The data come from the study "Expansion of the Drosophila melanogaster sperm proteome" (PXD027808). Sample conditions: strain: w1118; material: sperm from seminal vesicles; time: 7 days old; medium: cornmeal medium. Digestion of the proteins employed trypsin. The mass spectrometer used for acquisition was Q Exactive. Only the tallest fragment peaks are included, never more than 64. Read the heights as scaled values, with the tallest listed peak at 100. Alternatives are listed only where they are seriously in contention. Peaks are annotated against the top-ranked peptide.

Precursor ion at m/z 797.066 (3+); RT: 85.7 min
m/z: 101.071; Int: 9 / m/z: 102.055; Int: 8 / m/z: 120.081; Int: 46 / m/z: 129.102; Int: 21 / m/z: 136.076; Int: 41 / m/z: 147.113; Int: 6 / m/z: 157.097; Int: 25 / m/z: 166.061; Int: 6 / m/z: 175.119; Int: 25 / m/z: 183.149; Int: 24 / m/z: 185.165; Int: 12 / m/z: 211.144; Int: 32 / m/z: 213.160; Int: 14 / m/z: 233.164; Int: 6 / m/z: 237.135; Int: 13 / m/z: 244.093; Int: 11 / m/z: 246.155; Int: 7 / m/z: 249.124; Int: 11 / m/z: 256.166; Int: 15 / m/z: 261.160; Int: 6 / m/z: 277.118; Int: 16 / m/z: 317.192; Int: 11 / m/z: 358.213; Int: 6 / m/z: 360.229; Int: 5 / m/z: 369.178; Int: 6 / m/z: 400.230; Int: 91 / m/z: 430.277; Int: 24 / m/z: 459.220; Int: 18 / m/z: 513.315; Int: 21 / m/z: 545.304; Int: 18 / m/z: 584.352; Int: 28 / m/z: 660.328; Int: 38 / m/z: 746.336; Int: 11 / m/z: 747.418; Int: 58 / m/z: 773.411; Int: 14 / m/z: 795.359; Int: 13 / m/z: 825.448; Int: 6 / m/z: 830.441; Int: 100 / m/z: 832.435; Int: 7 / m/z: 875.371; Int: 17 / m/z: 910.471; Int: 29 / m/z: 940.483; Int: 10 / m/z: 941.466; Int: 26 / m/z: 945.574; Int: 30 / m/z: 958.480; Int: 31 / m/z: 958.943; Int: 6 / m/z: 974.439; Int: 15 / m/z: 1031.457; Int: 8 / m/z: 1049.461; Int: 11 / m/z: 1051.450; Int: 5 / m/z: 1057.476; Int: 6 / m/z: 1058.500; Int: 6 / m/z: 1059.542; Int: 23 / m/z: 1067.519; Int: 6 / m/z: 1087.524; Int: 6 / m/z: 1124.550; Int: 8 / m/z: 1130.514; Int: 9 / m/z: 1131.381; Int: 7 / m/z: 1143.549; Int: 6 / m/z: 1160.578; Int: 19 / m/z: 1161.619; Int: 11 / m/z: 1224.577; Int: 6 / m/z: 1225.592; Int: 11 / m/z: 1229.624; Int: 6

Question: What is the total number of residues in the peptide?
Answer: The peptide is 23 residues long.

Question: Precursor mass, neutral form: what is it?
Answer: Applying (m/z − 1.00728) × 3 yields 2388.176 Da.

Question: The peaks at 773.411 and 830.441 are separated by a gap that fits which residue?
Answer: The step is 57.030; glycine (G) has residue mass 57.021 and matches it.

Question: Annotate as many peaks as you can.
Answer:
* 175.119 = y1
* 246.155 = y2
* 317.192 = y3
* 430.277 = y4
* 545.304 = y5
* 660.328 = y6
* 773.411 = y7
* 830.441 = y8
* 958.480 = y9
* 1059.542 = y10
* 1160.578 = y11
* 1067.519 = y20++
* 157.097 = b2
* 256.166 = b3
* 1229.624 = b12
* 940.483 = y9-H2O
* 941.466 = y9-NH3
* 1143.549 = y11-NH3
* 1058.500 = y20-H2O++
* 129.102 = a2
* 183.149 = PL-CO internal
* 211.144 = PL internal
* 233.164 = LF-CO internal
* 261.160 = LF internal
* 358.213 = PLF internal
* 101.071 = imm(Q)
* 102.055 = imm(E)
* 120.081 = imm(F)

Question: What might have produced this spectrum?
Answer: GVVPLFGSEDEVTTQGLDDLAAR
Conf.: firm
Not ruled out: none